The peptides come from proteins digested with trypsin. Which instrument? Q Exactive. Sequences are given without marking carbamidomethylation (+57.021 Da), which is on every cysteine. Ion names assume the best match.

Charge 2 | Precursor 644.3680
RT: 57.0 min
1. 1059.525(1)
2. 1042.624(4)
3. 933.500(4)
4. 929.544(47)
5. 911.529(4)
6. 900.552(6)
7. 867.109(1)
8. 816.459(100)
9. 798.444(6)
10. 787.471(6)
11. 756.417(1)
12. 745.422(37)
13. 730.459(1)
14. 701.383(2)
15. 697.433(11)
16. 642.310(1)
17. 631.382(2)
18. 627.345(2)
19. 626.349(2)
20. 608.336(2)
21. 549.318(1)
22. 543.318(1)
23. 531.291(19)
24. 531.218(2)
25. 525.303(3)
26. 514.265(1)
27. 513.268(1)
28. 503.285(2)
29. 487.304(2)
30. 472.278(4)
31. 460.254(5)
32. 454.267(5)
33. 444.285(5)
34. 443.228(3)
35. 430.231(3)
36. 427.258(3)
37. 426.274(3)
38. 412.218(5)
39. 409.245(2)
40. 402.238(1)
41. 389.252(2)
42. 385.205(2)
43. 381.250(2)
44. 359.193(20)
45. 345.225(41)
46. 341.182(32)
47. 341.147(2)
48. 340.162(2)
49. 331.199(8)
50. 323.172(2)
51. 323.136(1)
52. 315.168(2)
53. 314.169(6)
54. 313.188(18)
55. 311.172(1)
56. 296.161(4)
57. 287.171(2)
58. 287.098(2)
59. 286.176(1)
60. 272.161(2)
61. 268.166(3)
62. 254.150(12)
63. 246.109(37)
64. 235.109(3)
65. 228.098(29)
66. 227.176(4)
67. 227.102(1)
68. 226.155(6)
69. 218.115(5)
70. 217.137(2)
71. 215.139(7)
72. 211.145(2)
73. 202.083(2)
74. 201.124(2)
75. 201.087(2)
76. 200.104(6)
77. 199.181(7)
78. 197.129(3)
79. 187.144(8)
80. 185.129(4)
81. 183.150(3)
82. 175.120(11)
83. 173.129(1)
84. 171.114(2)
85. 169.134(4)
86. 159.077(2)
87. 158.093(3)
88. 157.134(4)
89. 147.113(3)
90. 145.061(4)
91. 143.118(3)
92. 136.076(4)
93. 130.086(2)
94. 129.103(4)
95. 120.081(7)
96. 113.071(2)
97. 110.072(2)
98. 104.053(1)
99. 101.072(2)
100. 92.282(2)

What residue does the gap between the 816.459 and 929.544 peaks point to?
Gap 113.085: leucine or isoleucine (L/I), residue mass 113.084.

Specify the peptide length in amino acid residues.
It contains 13 residues.

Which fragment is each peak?
y1 +R at 175.120, y3 +GL at 345.225, y4 +D at 460.254, y5 +A at 531.291, y7 +TL at 745.422, y8 +A at 816.459, y9 +I at 929.544, y10 +L at 1042.624, b2 +SG at 145.061, b3 +T at 246.109, b4 +L at 359.193, b5 +I at 472.278, b6 +A at 543.318, y1-NH3 at 158.093, y4-NH3 at 443.228, y5-NH3 at 514.265, y6-NH3 at 627.345, y8-H2O at 798.444, y9-H2O at 911.529, b3-H2O at 228.098, b4-H2O at 341.182, b5-H2O at 454.267, b6-H2O at 525.303, b7-H2O at 626.349, a3 at 218.115, a4 at 331.199, a5 at 444.285, internal GL-CO at 143.118, internal IA-CO at 157.134, internal GT at 159.077, internal GL at 171.114, internal IA at 185.129, internal TL-CO at 187.144, internal TL-H2O at 197.129, internal LI-CO at 199.181, internal TL at 215.139, internal LI at 227.176, internal GTL-H2O at 254.150, internal IAT-H2O at 268.166, internal GTL at 272.161, internal IAT at 286.176

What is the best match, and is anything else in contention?
SGTLIATLADGLR
Chance of being right: 0.99

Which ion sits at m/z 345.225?
It is y3 at m/z 345.225: the last 3 residues (GLR), charge 1+.

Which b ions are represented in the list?
b2, b3, b4, b5 and b6.

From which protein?
Uncharacterized protein (FUG_LOCUS103817, A0A2H3FID8, Gibberella zeae), residues 191 to 203.